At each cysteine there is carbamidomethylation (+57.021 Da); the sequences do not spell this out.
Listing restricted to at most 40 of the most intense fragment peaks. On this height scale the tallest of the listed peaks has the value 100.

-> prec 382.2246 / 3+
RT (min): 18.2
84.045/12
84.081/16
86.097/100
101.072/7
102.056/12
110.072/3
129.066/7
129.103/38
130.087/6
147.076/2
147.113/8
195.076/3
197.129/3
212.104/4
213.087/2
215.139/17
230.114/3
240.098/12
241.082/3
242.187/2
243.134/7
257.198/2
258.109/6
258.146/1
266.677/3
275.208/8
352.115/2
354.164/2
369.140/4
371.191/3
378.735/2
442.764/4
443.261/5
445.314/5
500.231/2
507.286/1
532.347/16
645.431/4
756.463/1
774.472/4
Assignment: LEQEISGLKK
Confidence in the match: 0.99
Mods: none; Elemental formula: C50H89N13O17; Calculated monoisotopic mass: 1143.6499 Da; Error: +1.8 ppm; Intensity explained: 91%; Cleavages seen: 7 of 9; Observed mass: 1143.652 Da
What each peak is: 86.097 (imm(L/I)); 129.103 (y1-H2O); 215.139 (a2); 532.347 (y5); 84.081 (imm(K-NH3)); 84.045 (imm(E-H2O)); 102.056 (imm(E)); 240.098 (internal EQ-H2O); 147.113 (y1); 275.208 (y2); 243.134 (b2); 101.072 (imm(Q)); 130.087 (y1-NH3); 258.109 (internal EQ); 445.314 (y4); 443.261 (y8-NH3++); 645.431 (y6); 442.764 (y8-H2O++); 774.472 (y7); 371.191 (b3); 266.677 (y5++); 230.114 (internal EQ-CO); 242.187 (internal LK); 378.735 (y7-H2O++); 257.198 (y2-H2O); 500.231 (b4); 354.164 (b3-NH3); 507.286 (y9-H2O++); 258.146 (internal ISG); 756.463 (y7-H2O)

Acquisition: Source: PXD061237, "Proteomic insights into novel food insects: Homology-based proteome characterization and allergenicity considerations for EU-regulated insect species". Six edible insect species were profiled by nanoflow LC-MS/MS to build homology-based protein databases and detect allergens. The design compares species rather than treatments. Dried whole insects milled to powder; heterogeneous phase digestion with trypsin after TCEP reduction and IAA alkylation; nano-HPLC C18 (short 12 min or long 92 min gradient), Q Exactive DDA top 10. The digest was prepared with trypsin. Instrument used: Q Exactive HF.